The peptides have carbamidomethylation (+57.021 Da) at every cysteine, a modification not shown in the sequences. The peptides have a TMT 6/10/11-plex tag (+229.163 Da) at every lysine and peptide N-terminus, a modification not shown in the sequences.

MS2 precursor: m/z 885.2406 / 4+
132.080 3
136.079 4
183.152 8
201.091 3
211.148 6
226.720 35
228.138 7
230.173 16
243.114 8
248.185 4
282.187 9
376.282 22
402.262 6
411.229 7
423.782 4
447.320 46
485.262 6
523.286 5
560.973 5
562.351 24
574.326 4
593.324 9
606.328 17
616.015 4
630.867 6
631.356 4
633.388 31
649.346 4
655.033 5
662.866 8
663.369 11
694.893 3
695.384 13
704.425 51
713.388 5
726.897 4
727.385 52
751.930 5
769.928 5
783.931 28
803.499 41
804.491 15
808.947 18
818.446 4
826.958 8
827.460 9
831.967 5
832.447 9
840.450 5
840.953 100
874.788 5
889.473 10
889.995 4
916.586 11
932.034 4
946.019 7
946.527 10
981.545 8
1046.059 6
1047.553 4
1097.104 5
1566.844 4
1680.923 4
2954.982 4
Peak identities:
183.152,int(PL-CO)
201.091,int(AE)
211.148,int(PL)
228.138,int(IN)
230.173,cleaved tag
243.114,int(NQ)
282.187,int(PLA)
376.282,y1
402.262,b3++
411.229,int(PLAE)
447.320,y2
562.351,y3
606.328,b6++
633.388,y4
662.866,b7++
663.369,b7++ isotope
704.425,y5
727.385,b8++
783.931,b9++
832.447,b10-NH3++
840.953,b10++
889.473,b11++
916.586,y7
946.019,b12++
946.527,b4-NH3
981.545,b13++
1046.059,b14++
1047.553,b5-NH3
1566.844,b9
1680.923,b10
Assignment: KTDCTM(+15.99)LEINPLAETSTNQLVAADAK, near certain, 99%
Mods: oxidation on M6
Elemental formula: C142[13C]12H260N35[15N]3O51S2
Share of listed intensity explained: 67%
Backbone bonds with an ion: 16 of 25
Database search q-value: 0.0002

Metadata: Sample species: Arabidopsis thaliana. The study compares the proteome response to endoplasmic reticulum stress, induced by tunicamycin, in seedlings of two Arabidopsis ecotypes (Col and Ler) differing in stress sensitivity, with a bzip28 bzip60 double mutant in the Col background as a further control. Untreated and treated seedlings were analysed in three biological replicates using TMT isobaric labelling, so each run holds a mix of conditions. Experimental condition: material: whole seedlings. The peptides result from digestion with trypsin. Which instrument and fragmentation? Q Exactive and HCD.